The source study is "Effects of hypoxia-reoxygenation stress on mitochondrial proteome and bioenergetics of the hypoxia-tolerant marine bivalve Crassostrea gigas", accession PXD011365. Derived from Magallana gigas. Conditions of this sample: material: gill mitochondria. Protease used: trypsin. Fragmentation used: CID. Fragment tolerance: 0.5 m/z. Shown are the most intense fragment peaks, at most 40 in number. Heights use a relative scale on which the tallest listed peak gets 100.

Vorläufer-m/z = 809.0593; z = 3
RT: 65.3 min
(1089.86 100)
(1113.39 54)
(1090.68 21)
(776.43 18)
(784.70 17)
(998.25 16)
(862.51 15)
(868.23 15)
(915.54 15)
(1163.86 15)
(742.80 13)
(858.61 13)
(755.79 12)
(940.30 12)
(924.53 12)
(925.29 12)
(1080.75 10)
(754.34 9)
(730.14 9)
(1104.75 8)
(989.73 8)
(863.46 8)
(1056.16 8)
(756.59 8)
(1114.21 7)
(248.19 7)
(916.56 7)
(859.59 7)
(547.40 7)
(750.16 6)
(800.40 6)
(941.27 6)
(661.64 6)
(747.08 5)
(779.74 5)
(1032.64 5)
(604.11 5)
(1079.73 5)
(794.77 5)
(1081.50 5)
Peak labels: 248.19 = y2, 547.40 = y5, 604.11 = y11^2, 661.64 = y12^2, 730.14 = y13^2, 742.80 = y19^3, 747.08 = b12-H2O^2, 755.79 = b12^2, 776.43 = y20^3, 784.70 = b13^2, 858.61 = y8, 859.59 = y8+i, 868.23 = y15^2, 915.54 = y9, 916.56 = y9+i, 924.53 = y16^2, 940.30 = b16^2, 998.25 = y17^2, 1080.75 = b19-H2O^2, 1089.86 = b19^2, 1113.39 = y19^2, 1163.86 = y20^2
Putative peptide: VTDDFLEFHDKYGPVDALDTK (99%)
Mods: none | Elemental formula: C110H161N25O37 | Theoretical neutral mass: 2424.1485 Da | Intensity explained: 72% | Cleavages seen: 12 of 20 | Measured neutral mass: 2424.156 Da | Order taken from the database: E7-F8, K11-Y12, P14-D16, A17-D19, T20-K21